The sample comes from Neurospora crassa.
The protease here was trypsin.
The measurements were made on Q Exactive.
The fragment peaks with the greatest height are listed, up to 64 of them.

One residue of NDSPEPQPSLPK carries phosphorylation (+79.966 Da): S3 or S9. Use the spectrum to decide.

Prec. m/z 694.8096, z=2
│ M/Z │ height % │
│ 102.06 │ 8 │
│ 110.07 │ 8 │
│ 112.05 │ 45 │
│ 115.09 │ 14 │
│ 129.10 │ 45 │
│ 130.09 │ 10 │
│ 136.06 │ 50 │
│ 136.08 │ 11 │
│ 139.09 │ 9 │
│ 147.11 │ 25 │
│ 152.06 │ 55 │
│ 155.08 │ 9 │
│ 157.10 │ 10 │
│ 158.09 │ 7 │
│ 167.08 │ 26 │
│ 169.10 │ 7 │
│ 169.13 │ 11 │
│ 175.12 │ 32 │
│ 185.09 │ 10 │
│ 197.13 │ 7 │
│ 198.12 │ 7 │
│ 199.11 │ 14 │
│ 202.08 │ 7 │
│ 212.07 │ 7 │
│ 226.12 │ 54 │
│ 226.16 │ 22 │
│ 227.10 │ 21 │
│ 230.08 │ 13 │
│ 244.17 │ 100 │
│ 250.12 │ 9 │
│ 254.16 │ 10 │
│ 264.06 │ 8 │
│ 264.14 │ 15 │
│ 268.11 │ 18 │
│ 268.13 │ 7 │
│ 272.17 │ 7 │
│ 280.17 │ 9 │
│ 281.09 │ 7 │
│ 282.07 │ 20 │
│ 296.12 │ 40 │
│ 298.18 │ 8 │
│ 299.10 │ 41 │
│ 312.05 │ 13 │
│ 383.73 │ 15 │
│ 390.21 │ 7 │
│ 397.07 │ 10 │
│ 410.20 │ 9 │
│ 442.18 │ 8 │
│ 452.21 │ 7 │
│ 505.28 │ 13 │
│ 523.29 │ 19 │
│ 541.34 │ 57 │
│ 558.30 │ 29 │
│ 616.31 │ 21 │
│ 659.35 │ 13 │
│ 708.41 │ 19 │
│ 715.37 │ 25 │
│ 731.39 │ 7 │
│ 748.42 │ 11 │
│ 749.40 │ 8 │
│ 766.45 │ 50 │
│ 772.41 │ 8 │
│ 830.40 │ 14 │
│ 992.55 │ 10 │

The fragment evidence, y7^2 at 383.73, y5 at 541.34 and y7 at 766.45, agrees with S3 but not with S9. site: S3 | peptide: NDS(ph)PEPQPSLPK.

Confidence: near certain, 99%
Peak identities: y2 244.17 | y5 541.34 | y7 766.45 | y1-H2O 129.10 | b3-H3PO4 299.10 | y1 147.11 | y2-H2O 226.16 | PQPSL internal 523.29 | y7^2 383.73 | b2 230.08 | y1-NH3 130.09 | b3 397.07 | y9 992.55 | PQPS internal 410.20 | PSL-H2O internal 280.17 | immonium E 102.06 | PSL internal 298.18 | b2-H2O 212.07 | PEPQ internal 452.21 | a2 202.08